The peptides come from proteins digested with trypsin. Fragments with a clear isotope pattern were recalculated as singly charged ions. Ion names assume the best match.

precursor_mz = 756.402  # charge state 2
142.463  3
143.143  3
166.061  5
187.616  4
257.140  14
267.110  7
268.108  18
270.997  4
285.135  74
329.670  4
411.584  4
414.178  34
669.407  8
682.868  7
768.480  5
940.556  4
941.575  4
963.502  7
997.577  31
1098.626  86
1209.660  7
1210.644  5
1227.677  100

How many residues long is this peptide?
Number of residues: 14.

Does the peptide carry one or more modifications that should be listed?
No, there is none to report.

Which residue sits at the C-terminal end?
Arginine [R].

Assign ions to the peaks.
669.407 -> y6, 768.480 -> y7, 940.556 -> y9, 997.577 -> y10, 1098.626 -> y11, 1227.677 -> y12, 682.868 -> y13^2, 285.135 -> b2, 414.178 -> b3, 1209.660 -> y12-18, 1210.644 -> y12-17, 257.140 -> a2, 267.110 -> internal-HE

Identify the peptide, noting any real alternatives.
FHETGTAVVIQGPR, probability 99%

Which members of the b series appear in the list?
b2 and b3.

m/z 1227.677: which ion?
m/z 1227.677, ion y12, the last 12 residues (ETGTAVVIQGPR), charge 1+.